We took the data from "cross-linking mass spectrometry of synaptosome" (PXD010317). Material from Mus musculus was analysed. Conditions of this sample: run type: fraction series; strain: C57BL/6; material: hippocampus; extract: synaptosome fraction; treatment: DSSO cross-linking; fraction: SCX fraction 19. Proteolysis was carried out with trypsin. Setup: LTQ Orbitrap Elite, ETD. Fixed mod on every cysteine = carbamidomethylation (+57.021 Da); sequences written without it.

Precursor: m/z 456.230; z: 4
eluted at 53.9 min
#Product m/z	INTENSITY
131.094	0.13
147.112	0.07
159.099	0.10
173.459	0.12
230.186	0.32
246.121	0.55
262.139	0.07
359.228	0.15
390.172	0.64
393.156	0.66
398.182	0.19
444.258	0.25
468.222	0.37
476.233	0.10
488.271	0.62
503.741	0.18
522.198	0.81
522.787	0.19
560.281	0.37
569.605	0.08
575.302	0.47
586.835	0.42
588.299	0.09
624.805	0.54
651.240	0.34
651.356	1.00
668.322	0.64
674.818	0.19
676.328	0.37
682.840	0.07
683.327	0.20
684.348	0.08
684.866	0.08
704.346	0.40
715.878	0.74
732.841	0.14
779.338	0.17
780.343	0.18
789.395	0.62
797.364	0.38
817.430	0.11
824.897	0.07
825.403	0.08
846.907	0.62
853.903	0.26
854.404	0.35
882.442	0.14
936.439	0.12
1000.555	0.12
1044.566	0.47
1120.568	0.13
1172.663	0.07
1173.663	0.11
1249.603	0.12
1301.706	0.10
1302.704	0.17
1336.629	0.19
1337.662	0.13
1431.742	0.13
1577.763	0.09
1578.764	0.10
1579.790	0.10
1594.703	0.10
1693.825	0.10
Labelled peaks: 147.112 = y1, 262.139 = y2, 131.094 = z1, 246.121 = z2, 393.156 = z3, 522.198 = z4, 651.240 = z5, 779.338 = z6, 390.172 = z6++, 468.222 = z7++, 503.741 = z8++, 560.281 = z9++, 624.805 = z10++, 668.322 = z11++, 732.841 = z12++, 797.364 = z13++, 853.903 = z14++, 569.605 = z14+++, 230.186 = c2, 359.228 = c3, 488.271 = c4, 575.302 = c5, 704.346 = c6, 817.430 = c7, 1044.566 = c9, 522.787 = c9++, 1172.663 = c10, 586.835 = c10++, 1301.706 = c11, 651.356 = c11++, 715.878 = c12++, 789.395 = c13++, 846.907 = c14++, 780.343 = z6+H, 936.439 = z7+H, 1120.568 = z9+H, 1249.603 = z10+H, 854.404 = z14++ 13C
Potential peptides: {"VLEESELARKEEM(ox)DK": "90%"}
Chemical formula: C75H128N20O30S
Calculated mass: 1820.8826 Da
Share of listed intensity explained: 80%
Backbone bonds with an ion: 14 of 14
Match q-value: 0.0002
Taxon: Mus musculus